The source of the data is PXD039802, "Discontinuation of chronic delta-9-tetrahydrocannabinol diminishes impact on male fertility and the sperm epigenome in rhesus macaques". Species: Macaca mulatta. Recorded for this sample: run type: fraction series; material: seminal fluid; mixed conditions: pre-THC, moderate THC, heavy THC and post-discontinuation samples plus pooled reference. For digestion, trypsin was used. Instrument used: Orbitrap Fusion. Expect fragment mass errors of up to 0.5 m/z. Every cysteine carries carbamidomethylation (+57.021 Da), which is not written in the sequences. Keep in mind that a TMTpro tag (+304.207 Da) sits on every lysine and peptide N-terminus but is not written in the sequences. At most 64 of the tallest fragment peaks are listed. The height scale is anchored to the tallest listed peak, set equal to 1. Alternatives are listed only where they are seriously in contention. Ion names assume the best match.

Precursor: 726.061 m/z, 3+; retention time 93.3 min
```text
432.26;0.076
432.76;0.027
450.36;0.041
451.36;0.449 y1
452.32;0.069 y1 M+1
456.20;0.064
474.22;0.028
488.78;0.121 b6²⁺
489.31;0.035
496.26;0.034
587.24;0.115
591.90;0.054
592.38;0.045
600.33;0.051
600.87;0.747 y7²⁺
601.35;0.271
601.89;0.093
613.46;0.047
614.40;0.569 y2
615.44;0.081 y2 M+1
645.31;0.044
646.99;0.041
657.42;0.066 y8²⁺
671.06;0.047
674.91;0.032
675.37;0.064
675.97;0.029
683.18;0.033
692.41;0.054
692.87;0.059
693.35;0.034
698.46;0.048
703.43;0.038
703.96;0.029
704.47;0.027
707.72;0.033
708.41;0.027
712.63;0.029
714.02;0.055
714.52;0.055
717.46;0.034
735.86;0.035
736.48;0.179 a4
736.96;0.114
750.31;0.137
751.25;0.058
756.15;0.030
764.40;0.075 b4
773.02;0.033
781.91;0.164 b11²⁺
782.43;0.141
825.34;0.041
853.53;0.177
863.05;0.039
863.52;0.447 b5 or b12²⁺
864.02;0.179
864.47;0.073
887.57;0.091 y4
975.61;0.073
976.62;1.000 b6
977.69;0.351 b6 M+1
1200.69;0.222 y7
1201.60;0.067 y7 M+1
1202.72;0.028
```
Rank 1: EGSWVIPESCLYK
Probability: 99%
Modifications: only the fixed ones; Theoretical neutral mass: 2175.1531 Da; Cleavages seen: 6 of 12; Neutral mass: 2175.161 Da